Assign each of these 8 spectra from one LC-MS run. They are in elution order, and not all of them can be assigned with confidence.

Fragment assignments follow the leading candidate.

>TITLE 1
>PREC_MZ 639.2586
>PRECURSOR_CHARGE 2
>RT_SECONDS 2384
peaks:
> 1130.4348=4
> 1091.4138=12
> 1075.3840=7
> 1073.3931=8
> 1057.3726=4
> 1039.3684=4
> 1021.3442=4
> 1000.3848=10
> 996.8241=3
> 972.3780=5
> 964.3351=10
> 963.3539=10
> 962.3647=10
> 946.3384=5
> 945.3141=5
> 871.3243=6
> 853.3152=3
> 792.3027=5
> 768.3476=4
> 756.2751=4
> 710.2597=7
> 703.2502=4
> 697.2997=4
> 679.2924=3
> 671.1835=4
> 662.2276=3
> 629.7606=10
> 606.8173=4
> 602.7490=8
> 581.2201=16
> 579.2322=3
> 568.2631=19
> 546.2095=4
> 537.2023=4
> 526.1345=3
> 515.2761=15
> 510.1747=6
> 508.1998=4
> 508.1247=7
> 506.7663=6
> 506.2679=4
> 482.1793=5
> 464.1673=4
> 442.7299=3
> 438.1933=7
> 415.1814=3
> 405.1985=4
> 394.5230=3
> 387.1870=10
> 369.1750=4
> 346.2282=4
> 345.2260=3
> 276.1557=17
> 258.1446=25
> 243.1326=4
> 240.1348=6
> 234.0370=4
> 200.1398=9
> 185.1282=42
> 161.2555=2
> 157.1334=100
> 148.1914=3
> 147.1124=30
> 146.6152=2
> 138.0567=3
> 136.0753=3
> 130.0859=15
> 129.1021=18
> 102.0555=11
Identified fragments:
m/z 147.11: y1 +K
m/z 276.16: y2 +E
m/z 405.20: y3 +E
m/z 568.26: y4 +Y
m/z 697.30: y5 +E
m/z 768.35: y6 +A
m/z 964.34: y8 +GD[Cation:Al]
m/z 185.13: b2 +AL
m/z 510.17: b5 +EGD[Cation:Al]
m/z 581.22: b6 +A
m/z 710.26: b7 +E
m/z 129.10: y1-H2O
m/z 130.09: y1-NH3
m/z 258.14: y2-H2O
m/z 387.19: y3-H2O
m/z 679.29: y5-H2O
m/z 946.34: y8-H2O
m/z 1075.38: y9-H2O
m/z 157.13: a2
m/z 482.18: a5
m/z 243.13: internal LE
m/z 102.06: imm(E)
m/z 136.08: imm(Y)
Best candidate: ALEGDAEYEEK with an aluminium ion in place of three protons (+23.958 Da); the site is not settled
Certainty: probable, 90%
Other contenders: -
Source protein: Elongation factor Tu (tuf, A0ABN3ZL50); Location: 179-189; Measured neutral mass: 1276.503 Da

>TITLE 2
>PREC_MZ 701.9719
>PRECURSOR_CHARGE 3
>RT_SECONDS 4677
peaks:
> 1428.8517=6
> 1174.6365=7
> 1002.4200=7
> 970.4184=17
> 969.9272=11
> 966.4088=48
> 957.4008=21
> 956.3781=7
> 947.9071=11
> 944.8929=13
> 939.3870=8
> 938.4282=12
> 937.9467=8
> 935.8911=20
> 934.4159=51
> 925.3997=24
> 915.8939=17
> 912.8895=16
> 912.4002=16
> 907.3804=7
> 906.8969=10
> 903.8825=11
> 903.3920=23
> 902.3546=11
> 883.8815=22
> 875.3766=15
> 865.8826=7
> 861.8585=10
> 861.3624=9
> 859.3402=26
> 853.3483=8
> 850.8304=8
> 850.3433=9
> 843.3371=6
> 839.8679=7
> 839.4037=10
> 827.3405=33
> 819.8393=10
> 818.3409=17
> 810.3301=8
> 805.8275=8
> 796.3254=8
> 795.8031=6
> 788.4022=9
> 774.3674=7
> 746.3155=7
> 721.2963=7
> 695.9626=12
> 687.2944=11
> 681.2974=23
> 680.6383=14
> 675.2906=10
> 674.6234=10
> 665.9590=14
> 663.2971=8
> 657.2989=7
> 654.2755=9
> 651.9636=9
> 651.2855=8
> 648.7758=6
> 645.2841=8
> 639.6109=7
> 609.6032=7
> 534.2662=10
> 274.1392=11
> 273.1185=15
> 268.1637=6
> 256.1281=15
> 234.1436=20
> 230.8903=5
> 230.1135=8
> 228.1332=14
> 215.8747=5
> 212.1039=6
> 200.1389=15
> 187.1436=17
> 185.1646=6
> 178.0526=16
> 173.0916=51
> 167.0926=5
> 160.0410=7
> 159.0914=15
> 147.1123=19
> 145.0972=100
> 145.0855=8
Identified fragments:
m/z 147.11: y1 +K
m/z 234.14: y2 +S
m/z 534.27: y4 +WN
m/z 663.30: y5 +E
m/z 859.34: y13 2+
m/z 915.89: y14 2+ +I
m/z 966.41: y15 2+ +T
m/z 173.09: b2 +TA
m/z 274.14: b3 +T
m/z 721.30: b12 2+
m/z 935.89: b15 2+ +EWN
m/z 774.37: y6-NH3
m/z 827.34: y13-CH4SO 2+
m/z 850.34: y13-H2O 2+
m/z 850.83: y13-NH3 2+
m/z 883.88: y14-CH4SO 2+
m/z 907.38: y14-NH3 2+
m/z 934.42: y15-CH4SO 2+
m/z 957.40: y15-H2O 2+
m/z 256.13: b3-H2O
m/z 145.10: a2
m/z 680.64: p-CH4SO 3+
m/z 695.96: p-H2O 3+
m/z 159.09: imm(W)
Best candidate: TATIYM[Oxidation]TFENSKEWNSK with a calcium ion in place of two protons (+37.947 Da); the site is not settled
Certainty: possible, 40%
Other contenders: -
Measured neutral mass: 2102.894 Da

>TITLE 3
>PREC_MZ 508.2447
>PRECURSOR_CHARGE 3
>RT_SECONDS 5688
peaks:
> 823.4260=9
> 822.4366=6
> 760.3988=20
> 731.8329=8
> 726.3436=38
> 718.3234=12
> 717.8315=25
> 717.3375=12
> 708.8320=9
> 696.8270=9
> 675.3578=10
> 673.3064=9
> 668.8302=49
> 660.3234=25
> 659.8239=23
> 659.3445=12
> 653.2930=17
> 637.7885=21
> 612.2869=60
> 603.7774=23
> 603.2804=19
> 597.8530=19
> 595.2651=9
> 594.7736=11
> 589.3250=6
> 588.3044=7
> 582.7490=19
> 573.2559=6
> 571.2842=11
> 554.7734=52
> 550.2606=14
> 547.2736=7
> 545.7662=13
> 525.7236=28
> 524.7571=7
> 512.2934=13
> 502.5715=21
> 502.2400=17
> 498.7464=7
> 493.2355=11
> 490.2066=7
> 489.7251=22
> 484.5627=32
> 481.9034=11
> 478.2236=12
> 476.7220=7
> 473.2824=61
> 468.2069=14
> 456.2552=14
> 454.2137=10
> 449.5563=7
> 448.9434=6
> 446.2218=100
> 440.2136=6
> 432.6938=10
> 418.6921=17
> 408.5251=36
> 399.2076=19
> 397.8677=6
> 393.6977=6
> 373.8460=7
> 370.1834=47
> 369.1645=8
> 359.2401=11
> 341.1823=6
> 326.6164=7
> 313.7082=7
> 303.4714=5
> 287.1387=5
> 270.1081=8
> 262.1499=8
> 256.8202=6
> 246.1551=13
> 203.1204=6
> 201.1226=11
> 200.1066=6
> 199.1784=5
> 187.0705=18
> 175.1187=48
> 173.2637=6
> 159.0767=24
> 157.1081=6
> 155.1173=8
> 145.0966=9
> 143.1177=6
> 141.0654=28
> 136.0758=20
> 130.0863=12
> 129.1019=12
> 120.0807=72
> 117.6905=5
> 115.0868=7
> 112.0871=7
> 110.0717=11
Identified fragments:
m/z 175.12: y1 +R
m/z 246.16: y2 +A
m/z 359.24: y3 +I
m/z 473.28: y4 +N
m/z 588.30: y5 +D
m/z 659.34: y6 +A
m/z 612.29: y11 2+
m/z 408.53: y11 3+
m/z 668.83: y12 2+ +L
m/z 446.22: y12 3+
m/z 726.34: y13 2+ +D
m/z 484.56: y13 3+
m/z 187.07: b2 +AD
m/z 157.11: y1-H2O
m/z 456.26: y4-NH3
m/z 571.28: y5-NH3
m/z 603.28: y11-H2O 2+
m/z 603.78: y11-NH3 2+
m/z 659.82: y12-H2O 2+
m/z 660.32: y12-NH3 2+
m/z 717.34: y13-H2O 2+
m/z 717.83: y13-NH3 2+
m/z 159.08: a2
m/z 502.24: p-H2O 3+
m/z 502.57: p-NH3 3+
m/z 112.09: imm(R-NH3)
Best candidate: ADLDAQLVADNIAR with a calcium ion in place of two protons (+37.947 Da) (unlocalised)
Certainty: probable, 90%
Other contenders: -
Source protein: Small ribosomal subunit protein uS3 (rpsC, A0ABM5M3U0); Location: 108-121; Measured neutral mass: 1521.712 Da

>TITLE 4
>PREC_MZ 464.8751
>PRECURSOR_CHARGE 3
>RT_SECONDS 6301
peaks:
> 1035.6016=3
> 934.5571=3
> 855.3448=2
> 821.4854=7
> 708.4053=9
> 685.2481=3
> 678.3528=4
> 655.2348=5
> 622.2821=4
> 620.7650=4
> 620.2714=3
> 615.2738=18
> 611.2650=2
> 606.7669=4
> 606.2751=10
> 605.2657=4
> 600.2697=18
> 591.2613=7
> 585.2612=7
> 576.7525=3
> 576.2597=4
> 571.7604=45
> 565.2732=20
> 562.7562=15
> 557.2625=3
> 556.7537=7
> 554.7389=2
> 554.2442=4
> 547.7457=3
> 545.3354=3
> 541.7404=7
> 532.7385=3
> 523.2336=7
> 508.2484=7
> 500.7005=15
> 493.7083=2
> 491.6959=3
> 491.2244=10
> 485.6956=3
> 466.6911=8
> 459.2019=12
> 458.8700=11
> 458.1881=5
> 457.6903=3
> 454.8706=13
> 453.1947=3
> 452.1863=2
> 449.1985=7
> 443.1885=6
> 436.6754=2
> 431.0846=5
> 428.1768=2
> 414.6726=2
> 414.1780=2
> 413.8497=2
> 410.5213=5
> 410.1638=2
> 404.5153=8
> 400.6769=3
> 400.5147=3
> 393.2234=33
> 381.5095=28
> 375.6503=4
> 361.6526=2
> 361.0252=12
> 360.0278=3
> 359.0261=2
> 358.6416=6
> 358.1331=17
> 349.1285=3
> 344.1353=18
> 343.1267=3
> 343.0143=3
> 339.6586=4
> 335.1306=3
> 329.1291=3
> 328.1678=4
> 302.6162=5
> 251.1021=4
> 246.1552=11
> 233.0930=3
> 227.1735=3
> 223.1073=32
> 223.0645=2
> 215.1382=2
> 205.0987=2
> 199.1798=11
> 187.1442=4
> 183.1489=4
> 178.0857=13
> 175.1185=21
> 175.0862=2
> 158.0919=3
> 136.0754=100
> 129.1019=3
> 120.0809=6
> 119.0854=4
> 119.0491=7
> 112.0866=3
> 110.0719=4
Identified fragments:
m/z 175.12: y1 +R
m/z 246.16: y2 +A
m/z 393.22: y3 +F
m/z 508.25: y4 +D
m/z 565.27: y5 +G
m/z 678.35: y6 +L
m/z 466.69: y8 2+ +SE[Cation:Ca]
m/z 523.23: y9 2+ +I
m/z 571.76: y10 2+ +P
m/z 381.51: y10 3+
m/z 615.27: y11 2+ +S
m/z 410.52: y11 3+
m/z 251.10: b2 +YS
m/z 158.09: y1-NH3
m/z 491.22: y4-NH3
m/z 457.69: y8-H2O 2+
m/z 562.76: y10-H2O 2+
m/z 606.28: y11-H2O 2+
m/z 606.77: y11-NH3 2+
m/z 233.09: b2-H2O
m/z 223.11: a2
m/z 458.87: p-H2O 3+
m/z 459.20: p-NH3 3+
m/z 112.09: imm(R-NH3)
m/z 120.08: imm(F)
m/z 136.08: imm(Y)
Best candidate: YSPISELGDFAR + a calcium ion in place of two protons (+37.947 Da) (site open)
Certainty: probable, 90%
Other contenders: -
Source protein: Transcriptional regulator for sigma-G-dependent genes (BATR1942_18890, A0ABM5M3G8); Location: 49-60; Measured neutral mass: 1391.603 Da

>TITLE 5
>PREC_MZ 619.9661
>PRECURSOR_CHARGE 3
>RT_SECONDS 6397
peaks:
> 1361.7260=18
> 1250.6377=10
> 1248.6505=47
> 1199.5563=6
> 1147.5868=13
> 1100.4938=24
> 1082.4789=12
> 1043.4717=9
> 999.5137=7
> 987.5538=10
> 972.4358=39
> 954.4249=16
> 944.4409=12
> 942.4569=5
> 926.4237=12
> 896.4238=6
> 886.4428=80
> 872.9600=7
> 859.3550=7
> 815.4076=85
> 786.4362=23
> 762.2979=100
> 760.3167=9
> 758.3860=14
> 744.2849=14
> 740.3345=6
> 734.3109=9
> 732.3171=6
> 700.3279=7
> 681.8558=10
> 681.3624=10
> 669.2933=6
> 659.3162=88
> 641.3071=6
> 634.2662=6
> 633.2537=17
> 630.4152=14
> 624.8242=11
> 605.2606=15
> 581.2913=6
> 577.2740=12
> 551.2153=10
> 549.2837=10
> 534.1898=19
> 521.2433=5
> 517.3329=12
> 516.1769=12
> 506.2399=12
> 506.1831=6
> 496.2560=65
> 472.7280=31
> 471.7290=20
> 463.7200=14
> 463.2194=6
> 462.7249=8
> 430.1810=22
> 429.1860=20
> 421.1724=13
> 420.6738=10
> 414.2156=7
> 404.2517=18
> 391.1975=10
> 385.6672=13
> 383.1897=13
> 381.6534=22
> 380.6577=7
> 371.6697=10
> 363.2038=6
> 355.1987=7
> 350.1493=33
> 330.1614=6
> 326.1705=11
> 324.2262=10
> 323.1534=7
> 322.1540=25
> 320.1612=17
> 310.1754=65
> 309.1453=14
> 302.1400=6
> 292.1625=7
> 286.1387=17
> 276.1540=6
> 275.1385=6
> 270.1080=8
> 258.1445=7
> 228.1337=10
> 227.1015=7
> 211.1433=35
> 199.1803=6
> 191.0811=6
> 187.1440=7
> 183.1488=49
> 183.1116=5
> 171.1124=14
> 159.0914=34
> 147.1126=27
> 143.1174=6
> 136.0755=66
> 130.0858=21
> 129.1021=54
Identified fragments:
m/z 147.11: y1 +K
m/z 310.18: y2 +Y
m/z 496.26: y3 +W
m/z 659.32: y4 +Y
m/z 330.16: y4 2+
m/z 758.39: y5 +V
m/z 815.41: y6 +G
m/z 886.44: y7 +A
m/z 534.19: b5
m/z 633.25: b6 +V
m/z 762.30: b7 +E
m/z 381.65: b7 2+
m/z 859.36: b8 +P
m/z 430.18: b8 2+
m/z 972.44: b9 +I
m/z 1043.47: b10 +A
m/z 1100.49: b11 +G
m/z 1199.56: b12 +V
m/z 129.10: y1-H2O
m/z 130.09: y1-NH3
m/z 292.16: y2-H2O
m/z 641.31: y4-H2O
m/z 516.18: b5-H2O
m/z 744.28: b7-H2O
m/z 421.17: b8-H2O 2+
m/z 954.42: b9-H2O
m/z 1082.48: b11-H2O
m/z 605.26: a6
m/z 944.44: a9
m/z 183.15: internal PI-CO
m/z 211.14: internal PI
m/z 227.10: internal EP
m/z 228.13: internal AGV
m/z 258.14: internal GSL
m/z 320.16: internal GVY
m/z 322.15: internal YW-CO
m/z 326.17: internal VEP
m/z 350.15: internal YW
m/z 391.20: internal AGVY
m/z 506.24: internal GVYW
m/z 136.08: imm(Y)
m/z 159.09: imm(W)
Best candidate: DGSLHVEPIAGVYWYK with an aluminium ion in place of three protons (+23.958 Da); the site is not settled
Certainty: probable, 90%
Other contenders: -
Source protein: Oligopeptide ABC transporter (Binding lipoprotein) (BATR1942_03350, A0ABM5LUU7); Location: 289-304; Measured neutral mass: 1856.876 Da

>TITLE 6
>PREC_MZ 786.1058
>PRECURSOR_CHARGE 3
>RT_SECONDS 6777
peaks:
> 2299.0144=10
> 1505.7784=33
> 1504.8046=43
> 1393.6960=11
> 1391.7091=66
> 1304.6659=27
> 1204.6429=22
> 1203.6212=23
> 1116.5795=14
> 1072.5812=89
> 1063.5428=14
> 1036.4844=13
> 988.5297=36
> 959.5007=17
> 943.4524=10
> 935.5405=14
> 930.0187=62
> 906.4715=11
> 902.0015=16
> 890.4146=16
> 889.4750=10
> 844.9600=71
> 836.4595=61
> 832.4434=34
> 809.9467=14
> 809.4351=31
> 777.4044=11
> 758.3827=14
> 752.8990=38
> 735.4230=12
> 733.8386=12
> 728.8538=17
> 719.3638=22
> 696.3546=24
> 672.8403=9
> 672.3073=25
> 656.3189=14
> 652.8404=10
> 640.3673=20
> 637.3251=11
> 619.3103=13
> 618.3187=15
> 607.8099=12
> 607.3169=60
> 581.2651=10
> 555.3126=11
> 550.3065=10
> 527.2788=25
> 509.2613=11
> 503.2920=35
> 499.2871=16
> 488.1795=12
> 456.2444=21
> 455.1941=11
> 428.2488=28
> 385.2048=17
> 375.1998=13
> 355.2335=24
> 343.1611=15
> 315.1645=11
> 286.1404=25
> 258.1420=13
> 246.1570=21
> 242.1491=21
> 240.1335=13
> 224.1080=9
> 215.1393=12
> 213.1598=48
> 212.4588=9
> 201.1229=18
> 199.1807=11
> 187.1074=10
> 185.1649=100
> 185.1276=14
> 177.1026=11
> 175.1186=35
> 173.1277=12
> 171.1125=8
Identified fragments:
m/z 175.12: y1 +R
m/z 246.16: y2 +A
m/z 375.20: y3 +E
m/z 503.29: y4 +K
m/z 618.32: y5 +D
m/z 719.36: y6 +T
m/z 832.44: y7 +L
m/z 988.53: y9 +GV
m/z 1116.58: y10 +Q
m/z 1203.62: y11 +S
m/z 1304.67: y12 +T
m/z 652.84: y12 2+
m/z 1391.71: y13 +S
m/z 696.35: y13 2+
m/z 1504.80: y14 +L
m/z 752.90: y14 2+
m/z 809.44: y15 2+ +I
m/z 844.96: y16 2+ +A
m/z 930.02: y18 2+ +GI
m/z 1072.58: y21 2+ +N[Deamidated]GL
m/z 213.16: b2 +VL
m/z 385.20: b4 +N[Deamidated]G
m/z 555.31: b6 +LG
m/z 836.46: y16-NH3 2+
m/z 185.16: a2
m/z 171.11: internal GL
m/z 173.13: internal LS-CO
m/z 185.13: internal IA
m/z 201.12: internal LS
m/z 215.14: internal LT
m/z 240.13: internal KE-H2O
m/z 242.15: internal GIA
m/z 258.14: internal KE
m/z 286.14: internal LN[Deamidated]G
m/z 343.16: internal N[Deamidated]GLG
m/z 355.23: internal LGIA
Best candidate: VLN[Deamidated]GLGIAILSTSQGVLTDKEAR
Certainty: probable, 95%
Other contenders: -
Modified residues: deamidation on N3; Explained intensity: 64%; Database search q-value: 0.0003; Source protein: Small ribosomal subunit protein uS8 (rpsH, A0ABM5M3R0); Location: 97-119; Measured neutral mass: 2355.296 Da

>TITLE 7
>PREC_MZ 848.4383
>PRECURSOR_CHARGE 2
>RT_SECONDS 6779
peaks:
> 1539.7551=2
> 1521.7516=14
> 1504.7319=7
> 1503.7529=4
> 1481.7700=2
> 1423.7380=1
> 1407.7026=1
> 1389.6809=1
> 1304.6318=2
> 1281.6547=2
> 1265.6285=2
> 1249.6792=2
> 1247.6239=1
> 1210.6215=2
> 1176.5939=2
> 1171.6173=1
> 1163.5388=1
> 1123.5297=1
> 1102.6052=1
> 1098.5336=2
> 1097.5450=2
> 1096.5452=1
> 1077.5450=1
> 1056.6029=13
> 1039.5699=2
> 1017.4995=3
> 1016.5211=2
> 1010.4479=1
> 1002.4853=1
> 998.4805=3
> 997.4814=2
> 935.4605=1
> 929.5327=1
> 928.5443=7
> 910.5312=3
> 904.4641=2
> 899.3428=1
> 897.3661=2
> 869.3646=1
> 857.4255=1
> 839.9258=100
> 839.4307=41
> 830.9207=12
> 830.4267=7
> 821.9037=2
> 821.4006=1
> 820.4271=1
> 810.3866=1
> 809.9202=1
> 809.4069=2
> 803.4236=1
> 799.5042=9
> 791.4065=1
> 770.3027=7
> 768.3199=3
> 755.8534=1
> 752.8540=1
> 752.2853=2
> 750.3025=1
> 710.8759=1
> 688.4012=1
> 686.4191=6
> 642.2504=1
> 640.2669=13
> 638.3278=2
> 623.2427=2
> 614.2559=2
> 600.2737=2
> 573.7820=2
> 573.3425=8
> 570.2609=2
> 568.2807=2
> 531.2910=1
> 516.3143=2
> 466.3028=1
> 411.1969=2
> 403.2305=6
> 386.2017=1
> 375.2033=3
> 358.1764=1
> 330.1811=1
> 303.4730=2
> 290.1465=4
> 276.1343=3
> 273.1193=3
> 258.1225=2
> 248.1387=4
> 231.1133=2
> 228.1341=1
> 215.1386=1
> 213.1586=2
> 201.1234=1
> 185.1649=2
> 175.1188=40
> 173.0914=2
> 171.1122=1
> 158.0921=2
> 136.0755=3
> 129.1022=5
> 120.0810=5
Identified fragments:
m/z 175.12: y1 +R
m/z 290.15: y2 +D
m/z 403.23: y3 +L
m/z 516.31: y4 +I
m/z 573.34: y5 +G
m/z 686.42: y6 +L
m/z 799.50: y7 +L
m/z 928.54: y8 +E
m/z 1056.60: y9 +Q
m/z 710.88: y12 2+ +VQD[Cation:Na]
m/z 276.13: b2 +QF
m/z 375.20: b3 +V
m/z 640.27: b5 +QD[Cation:Na]
m/z 768.32: b6 +Q
m/z 897.37: b7 +E
m/z 1010.45: b8 +L
m/z 1123.53: b9 +L
m/z 1521.75: b13
m/z 158.09: y1-NH3
m/z 273.12: y2-NH3
m/z 386.20: y3-NH3
m/z 910.53: y8-H2O
m/z 1039.57: y9-NH3
m/z 1176.59: y10-NH3
m/z 1304.63: y11-NH3
m/z 258.12: b2-H2O
m/z 358.18: b3-NH3
m/z 623.24: b5-NH3
m/z 1163.54: b10-NH3
m/z 1503.75: b13-H2O
m/z 1504.73: b13-NH3
m/z 248.14: a2
m/z 839.43: p-H2O 2+
m/z 839.93: p-NH3 2+
m/z 171.11: internal LG
m/z 228.13: internal VQ
m/z 120.08: imm(F)
Best candidate: QFVQDQELLGILDR with a sodium ion in place of a proton (+21.982 Da); the site is not settled
Certainty: probable, 90%
Other contenders: -
Source protein: Spore coat protein (BATR1942_02180, A0ABM5LUP9); Location: 23-36; Measured neutral mass: 1694.862 Da

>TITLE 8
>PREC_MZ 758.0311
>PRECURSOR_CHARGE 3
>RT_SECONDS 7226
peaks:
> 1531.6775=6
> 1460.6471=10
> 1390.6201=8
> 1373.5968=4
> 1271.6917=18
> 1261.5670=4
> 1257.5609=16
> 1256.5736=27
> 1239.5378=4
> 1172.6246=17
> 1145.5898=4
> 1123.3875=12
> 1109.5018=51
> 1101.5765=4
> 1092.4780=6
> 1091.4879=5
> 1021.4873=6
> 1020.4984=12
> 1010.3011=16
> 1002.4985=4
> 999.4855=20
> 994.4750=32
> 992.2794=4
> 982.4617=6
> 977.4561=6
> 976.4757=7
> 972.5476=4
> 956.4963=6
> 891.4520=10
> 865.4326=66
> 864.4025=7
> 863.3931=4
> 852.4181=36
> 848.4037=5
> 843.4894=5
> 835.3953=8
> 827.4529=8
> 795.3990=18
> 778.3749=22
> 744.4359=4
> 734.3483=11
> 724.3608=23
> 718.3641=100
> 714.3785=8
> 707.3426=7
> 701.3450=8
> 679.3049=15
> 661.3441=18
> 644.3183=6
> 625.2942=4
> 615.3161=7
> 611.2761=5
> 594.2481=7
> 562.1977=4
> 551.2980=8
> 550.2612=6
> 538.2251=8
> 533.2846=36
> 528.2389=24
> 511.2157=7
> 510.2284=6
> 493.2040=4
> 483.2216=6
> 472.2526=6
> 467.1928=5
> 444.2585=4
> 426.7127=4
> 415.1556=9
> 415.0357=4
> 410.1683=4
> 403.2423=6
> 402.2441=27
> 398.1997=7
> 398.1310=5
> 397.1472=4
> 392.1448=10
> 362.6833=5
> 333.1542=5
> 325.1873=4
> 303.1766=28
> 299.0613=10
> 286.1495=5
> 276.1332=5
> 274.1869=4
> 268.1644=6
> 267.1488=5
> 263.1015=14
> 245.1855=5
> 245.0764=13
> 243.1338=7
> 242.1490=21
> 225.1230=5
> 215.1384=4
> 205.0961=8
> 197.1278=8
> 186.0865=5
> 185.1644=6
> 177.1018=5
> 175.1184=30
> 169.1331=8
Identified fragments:
m/z 175.12: y1 +R
m/z 303.18: y2 +Q
m/z 402.24: y3 +V
m/z 533.28: y4 +M
m/z 267.15: y4 2+
m/z 661.34: y5 +Q
m/z 718.36: y6 +G
m/z 865.43: y7 +F
m/z 994.48: y8 +E
m/z 1109.50: y9 +D
m/z 1256.57: y10 +F
m/z 1460.65: y12 +GF
m/z 242.15: b2 +IQ
m/z 528.24: b5 +NGD
m/z 286.15: y2-NH3
m/z 644.32: y5-NH3
m/z 848.40: y7-NH3
m/z 977.46: y8-NH3
m/z 1091.49: y9-H2O
m/z 1092.48: y9-NH3
m/z 1239.54: y10-NH3
m/z 225.12: b2-NH3
m/z 510.23: b5-H2O
m/z 511.22: b5-NH3
m/z 177.10: internal GF-CO
m/z 186.09: internal GQ
m/z 205.10: internal GF
m/z 245.08: internal DE
m/z 263.10: internal FD
m/z 276.13: internal AGF
m/z 333.15: internal FGQ
m/z 392.14: internal FDE
m/z 410.17: internal FFD
m/z 415.16: internal QNGD
m/z 467.19: internal GFFD
Best candidate: IQNGDP[Oxidation]VAGFFDEFGQMVQR at M+1
Certainty: probable, 90%
Other contenders: -
Modified residues: oxidation on P6; Explained intensity: 53%; Source protein: Lipoprotein (BATR1942_02175, A0ABN3Z653); Location: 169-188; Measured neutral mass: 2271.071 Da (M+1 peak)

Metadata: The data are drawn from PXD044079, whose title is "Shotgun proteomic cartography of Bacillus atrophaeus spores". The origin of the sample is Bacillus atrophaeus ATCC 9372. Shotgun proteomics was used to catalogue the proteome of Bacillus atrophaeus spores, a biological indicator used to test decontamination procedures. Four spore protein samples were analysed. Digestion protease: trypsin. Mass spectrometer used: Q Exactive HF.